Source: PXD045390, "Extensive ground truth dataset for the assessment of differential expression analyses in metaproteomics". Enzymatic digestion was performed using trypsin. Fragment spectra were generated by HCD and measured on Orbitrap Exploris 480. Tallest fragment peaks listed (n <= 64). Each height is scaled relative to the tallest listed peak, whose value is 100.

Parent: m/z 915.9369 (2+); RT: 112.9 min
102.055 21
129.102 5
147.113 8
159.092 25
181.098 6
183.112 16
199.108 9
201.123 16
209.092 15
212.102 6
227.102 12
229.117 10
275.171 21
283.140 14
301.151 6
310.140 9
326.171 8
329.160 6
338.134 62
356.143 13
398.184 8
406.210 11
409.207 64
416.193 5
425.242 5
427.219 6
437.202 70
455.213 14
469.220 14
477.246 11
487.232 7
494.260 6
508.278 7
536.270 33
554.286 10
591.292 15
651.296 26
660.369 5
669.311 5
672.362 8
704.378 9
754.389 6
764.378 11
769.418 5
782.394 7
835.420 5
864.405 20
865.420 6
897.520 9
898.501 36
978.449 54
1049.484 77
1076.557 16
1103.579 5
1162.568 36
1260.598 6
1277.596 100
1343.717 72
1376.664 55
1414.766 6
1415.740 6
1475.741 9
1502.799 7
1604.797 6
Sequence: EPEVVDLANC[Carbamidomethyl]LNAMGAK (confidence 99%)
PTMs: carbamidomethylation on C10 | Chemical formula: C76H127N21O27S2 | Mass error: -3.2 ppm | Explained intensity: 67% | Backbone bonds with an ion: 14 of 16 | Precursor neutral mass: 1829.859 Da | Order not shown by the fragments: E1-P2, G15-A16
Peak assignments: 102.06 a1 | 129.10 y1-H2O | 147.11 y1 | 199.11 a2 | 201.12 y2-NH3 | 209.09 b2-H2O | 227.10 b2 | 229.12 EV internal | 275.17 y3 | 326.17 PEV internal | 338.13 b3-H2O | 356.14 b3 | 406.21 y4 | 425.24 PEVV internal | 427.22 a4 | 437.20 b4-H2O | 455.21 b4 | 477.25 y5 | 536.27 b5-H2O | 554.29 b5 | 591.29 y6 | 651.30 b6-H2O | 669.31 b6 | 704.38 y7 | 764.38 b7-H2O | 782.39 b7 | 835.42 b8-H2O | 864.41 y8 | 978.45 y9 | 1049.48 y10 | 1162.57 y11 | 1277.60 y12 | 1376.66 y13 | 1475.74 y14